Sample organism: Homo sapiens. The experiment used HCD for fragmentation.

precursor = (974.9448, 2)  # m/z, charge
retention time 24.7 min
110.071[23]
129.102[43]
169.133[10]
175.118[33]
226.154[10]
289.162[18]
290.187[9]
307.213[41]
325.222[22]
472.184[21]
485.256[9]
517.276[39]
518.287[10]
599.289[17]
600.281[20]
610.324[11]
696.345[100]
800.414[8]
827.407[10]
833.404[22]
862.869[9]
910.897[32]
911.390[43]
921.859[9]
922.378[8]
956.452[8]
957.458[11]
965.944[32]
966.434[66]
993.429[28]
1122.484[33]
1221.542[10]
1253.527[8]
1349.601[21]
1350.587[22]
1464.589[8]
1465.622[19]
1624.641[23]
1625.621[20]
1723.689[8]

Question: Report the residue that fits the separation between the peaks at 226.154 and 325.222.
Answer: Gap of 99.068 observed, consistent with residue mass 99.068 for valine (V).

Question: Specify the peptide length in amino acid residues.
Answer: 15 residues.

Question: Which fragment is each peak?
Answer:
y1	175.118
y2	289.162
y4	599.289
y5	696.345
y6	833.404
y7	993.429
y8	1122.484
y9	1221.542
y10	1349.601
y12	1624.641
y14²⁺	910.897
b2	226.154
b3	325.222
b4	485.256
b5	600.281
b7	827.407
b8	956.452
b10	1253.527
b11	1350.587
b3-H2O	307.213
precursor-H2O²⁺	965.944
precursor-NH3²⁺	966.434
int. PVC[Carbamidomethyl]N[Deamidated]	472.184
imm. H	110.071

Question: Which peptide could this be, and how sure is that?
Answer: KPVC[Carbamidomethyl]N[Deamidated]QVEC[Carbamidomethyl]HPYFNR, probability 0.95

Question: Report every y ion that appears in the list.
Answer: y1, y2, y4, y5, y6, y7, y8, y9, y10, y12 and y14.

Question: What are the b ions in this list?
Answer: b2, b3, b4, b5, b7, b8, b10 and b11.

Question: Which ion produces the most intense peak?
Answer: Identity of m/z 696.345: y5 - the last 5 residues (PYFNR), charge 1+.

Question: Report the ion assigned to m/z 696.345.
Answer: At m/z 696.345 the ion is y5, which denotes the last 5 residues (PYFNR), charge 1+.